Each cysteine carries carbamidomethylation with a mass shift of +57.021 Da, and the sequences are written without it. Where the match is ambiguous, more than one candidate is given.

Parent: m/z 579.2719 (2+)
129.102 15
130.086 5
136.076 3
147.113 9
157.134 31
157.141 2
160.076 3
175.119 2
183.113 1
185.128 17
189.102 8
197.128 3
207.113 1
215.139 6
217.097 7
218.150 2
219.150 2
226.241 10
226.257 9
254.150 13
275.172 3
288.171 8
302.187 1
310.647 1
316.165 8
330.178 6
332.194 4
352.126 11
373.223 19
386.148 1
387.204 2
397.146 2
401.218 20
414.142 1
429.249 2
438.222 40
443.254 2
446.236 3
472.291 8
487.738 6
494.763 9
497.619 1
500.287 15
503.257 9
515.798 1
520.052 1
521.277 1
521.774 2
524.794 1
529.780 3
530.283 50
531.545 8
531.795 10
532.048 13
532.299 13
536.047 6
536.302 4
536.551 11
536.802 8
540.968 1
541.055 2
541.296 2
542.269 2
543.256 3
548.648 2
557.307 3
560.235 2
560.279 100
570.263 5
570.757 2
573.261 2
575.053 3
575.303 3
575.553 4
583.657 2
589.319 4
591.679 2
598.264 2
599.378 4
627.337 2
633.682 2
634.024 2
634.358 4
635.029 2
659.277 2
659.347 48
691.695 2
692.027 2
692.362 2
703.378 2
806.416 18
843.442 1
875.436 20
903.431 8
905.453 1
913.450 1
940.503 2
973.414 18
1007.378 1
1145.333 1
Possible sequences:
1) ALS[Phospho]FVGGNGGAK [99%]
PTMs: phosphorylation on S3 | Theoretical neutral mass: 1156.5278 Da | Precursor mass error: +1.3 ppm | Measured neutral mass: 1156.529 Da
Peak annotations:
ion	m/z
y1 +K	147.113
y2 +A	218.150
y3 +G	275.172
y4 +G	332.194
y5 +N	446.236
y6 +G	503.257
y7 +G	560.279
y8 +V	659.347
y8++	330.178
y9 +F	806.416
y10 +S[Phospho]	973.414
b2 +AL	185.128
b3 +S[Phospho]	352.126
b5 +FV	598.264
y1-H2O	129.102
y1-NH3	130.086
y7-NH3	543.256
y10-H3PO4	875.436
y10-H3PO4++	438.222
y11-H3PO4++	494.763
b3-H3PO4	254.150
b4-H3PO4	401.218
b5-H3PO4	500.287
b6-H3PO4	557.307
b11-H3PO4	913.450
a2	157.134
precursor-H3PO4++	530.283
precursor-H2O++	570.263
precursor-NH3++	570.757
int. S[Phospho]FV	414.142

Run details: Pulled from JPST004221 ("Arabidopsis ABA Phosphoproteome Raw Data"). The specimen is from Arabidopsis thaliana. Recorded for this sample: strain: Col-0; genotype: wild type; material: root; treatment: abscisic acid (ABA); dose: 50 µM; time: 0 min; extract: phosphopeptide enrichment (HAMMOC). Enzyme: trypsin. The measurements used Q Exactive as the mass spectrometer and HCD for fragmentation.